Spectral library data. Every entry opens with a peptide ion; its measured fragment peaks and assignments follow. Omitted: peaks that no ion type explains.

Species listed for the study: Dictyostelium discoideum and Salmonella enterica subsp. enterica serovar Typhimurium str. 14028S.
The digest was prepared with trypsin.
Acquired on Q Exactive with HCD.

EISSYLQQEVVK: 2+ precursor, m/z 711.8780
101.07 5 immonium Q
102.06 9 a1
129.10 21 y1-H2O
130.09 12 y1-NH3
136.08 37 immonium Y
147.11 29 y1
201.12 9 int(IS)
215.14 100 a2
225.12 18 b2-H2O
242.15 4 int(LQ)
243.13 20 b2
246.18 14 y2
258.11 5 int(QE)
312.15 14 b3-H2O
345.25 5 y3
357.17 6 int(QEV)
399.19 5 b4-H2O
474.29 4 y4
499.25 4 int(LQQE)
562.25 4 b5-H2O
602.35 18 y5
730.41 31 y6
843.49 40 y7
1006.54 15 y8
1093.58 12 y9
1180.61 40 y10
Probability: 99%

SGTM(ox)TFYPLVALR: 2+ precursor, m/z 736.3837
120.08 16 immonium F
136.08 6 immonium Y
175.12 22 y1
228.10 18 b3-H2O
231.08 8 int(TM(ox)-H2O)
246.11 14 b3
249.09 15 int(TM(ox))
359.24 20 y3
375.13 7 b4-H2O
396.16 4 int(M(ox)TF)
458.31 6 y4
476.18 6 b5-H2O
623.25 6 b6-H2O
668.44 100 y6
786.30 4 b7-H2O
831.51 70 y7
978.57 48 y8
1061.60 6 y9-H2O
1079.62 39 y9
Probability: 99%

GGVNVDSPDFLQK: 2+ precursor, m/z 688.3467
101.07 13 immonium Q
120.08 11 immonium F
129.10 29 y1-H2O
130.09 26 y1-NH3
147.11 37 y1
157.10 8 int(GV)
186.12 46 a3
213.08 8 int(PD)
214.12 86 b3
242.15 9 int(LQ)
258.14 16 y2-NH3
275.17 29 y2
311.13 26 b4-NH3
328.16 28 b4
388.26 14 y3
399.24 8 a5
410.20 11 b5-NH3
427.23 13 b5
535.33 25 y4
747.40 48 y6
834.43 56 y7
949.46 100 y8
1162.56 8 y10
Probability: 99%